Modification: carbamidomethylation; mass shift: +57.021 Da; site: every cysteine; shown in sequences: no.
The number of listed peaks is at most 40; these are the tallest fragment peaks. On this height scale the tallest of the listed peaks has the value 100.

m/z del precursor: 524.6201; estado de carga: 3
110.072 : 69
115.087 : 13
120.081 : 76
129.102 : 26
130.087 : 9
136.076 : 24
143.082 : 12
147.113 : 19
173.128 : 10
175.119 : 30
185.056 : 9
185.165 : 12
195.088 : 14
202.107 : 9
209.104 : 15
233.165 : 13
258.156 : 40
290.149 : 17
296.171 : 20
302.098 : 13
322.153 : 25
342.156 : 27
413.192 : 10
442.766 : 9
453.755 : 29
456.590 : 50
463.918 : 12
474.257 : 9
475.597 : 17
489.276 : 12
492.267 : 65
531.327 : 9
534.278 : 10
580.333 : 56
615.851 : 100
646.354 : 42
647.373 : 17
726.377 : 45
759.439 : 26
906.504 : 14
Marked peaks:
- 615.851: y11^2
- 120.081: imm F
- 110.072: imm H
- 580.333: y10^2
- 456.590: y12^3
- 175.119: y1
- 342.156: b3
- 136.076: imm Y
- 296.171: y4^2
- 475.597: y13^3
- 209.104: internal HA
- 195.088: internal GH
- 413.192: b4
- 474.257: y8^2
Putative peptide: FGHAIVAGIDRYPR
Certainty: highly likely
Could also be: none found
Modified residues: none
Elemental formula: C72H110N22O18
Calculated mass: 1570.8368 Da
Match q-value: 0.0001
Protein match: 60S ribosomal protein L27 (Esi_0016_0132, D7FLL5)
Protein positions: 57-70
Observed mass: 1570.838 Da
Order not fixed by the main ion series: I5-V6, A7-D10, R11-P13

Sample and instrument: The sample derives from Ectocarpus siliculosus. The digestion used trypsin. The measurements used Q Exactive HF-X as the mass spectrometer and HCD for fragmentation.